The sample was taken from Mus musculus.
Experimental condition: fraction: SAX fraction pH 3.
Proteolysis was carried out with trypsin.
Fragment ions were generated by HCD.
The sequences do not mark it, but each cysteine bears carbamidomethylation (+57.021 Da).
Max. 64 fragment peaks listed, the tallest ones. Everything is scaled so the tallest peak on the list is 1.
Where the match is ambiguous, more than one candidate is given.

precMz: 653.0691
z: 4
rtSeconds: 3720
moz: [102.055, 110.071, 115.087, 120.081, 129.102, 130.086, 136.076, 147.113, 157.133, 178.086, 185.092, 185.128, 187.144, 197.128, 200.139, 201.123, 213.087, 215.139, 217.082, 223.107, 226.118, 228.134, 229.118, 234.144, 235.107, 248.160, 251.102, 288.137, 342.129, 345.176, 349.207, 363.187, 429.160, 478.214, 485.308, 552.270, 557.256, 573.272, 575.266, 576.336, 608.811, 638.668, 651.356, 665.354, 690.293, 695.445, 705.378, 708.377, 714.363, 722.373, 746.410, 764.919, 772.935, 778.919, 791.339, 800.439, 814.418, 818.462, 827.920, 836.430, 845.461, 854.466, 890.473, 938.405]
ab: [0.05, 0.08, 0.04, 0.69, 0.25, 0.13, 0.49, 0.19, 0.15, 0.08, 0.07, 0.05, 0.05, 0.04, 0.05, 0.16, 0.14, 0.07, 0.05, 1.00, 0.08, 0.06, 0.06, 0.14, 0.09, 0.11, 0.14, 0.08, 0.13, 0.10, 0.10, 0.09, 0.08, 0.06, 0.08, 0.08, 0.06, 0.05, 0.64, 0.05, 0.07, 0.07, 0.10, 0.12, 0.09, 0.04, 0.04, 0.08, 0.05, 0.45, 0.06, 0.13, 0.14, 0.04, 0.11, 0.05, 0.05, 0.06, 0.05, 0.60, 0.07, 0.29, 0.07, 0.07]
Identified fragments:
120.081: immonium F
575.266: y5
836.430: b14^2
136.076: immonium Y
722.373: b12^2
129.102: y1-H2O
147.113: y1
201.123: int(ID-CO)
234.144: y2
213.087: int(DP)
342.129: int(PDE)
130.086: y1-NH3
665.354: b11^2
791.339: y7
345.176: y3-H2O
690.293: y6
363.187: y3
288.137: y5^2
552.270: b9^2
429.160: int(TDPD)
938.405: y8
608.811: b10^2
185.092: int(SP)
229.118: int(ID)
478.214: y4
228.134: int(IN)
557.256: y5-H2O
200.139: int(IN-CO)
573.272: b5
217.082: int(TD)
102.055: immonium E
827.920: b14-NH3^2
778.919: b13^2
Peptide call: TNRNSPNYRLINIDFTDPDESK
Match probability: 99%
Also possible: none close
Molecular formula: C111H173N33O40 | Theoretical neutral mass: 2608.2518 Da | Mass error: -1.7 ppm | Backbone bonds with an ion: 14 of 21 | From protein: Prolyl endopeptidase (Prep, Q9QUR6) | Residues: 304-325 | Protein's organism: Mus musculus | Observed mass: 2608.247 Da | Order not shown by the fragments: T1-S5, P6-R9
Probable second peptide in the scan: SYYTVRQLELENLTTK/3 at m/z 653.34, with y2 248.160, b2 251.102, y3 349.207, y5 576.336, y6 705.378, y7 818.462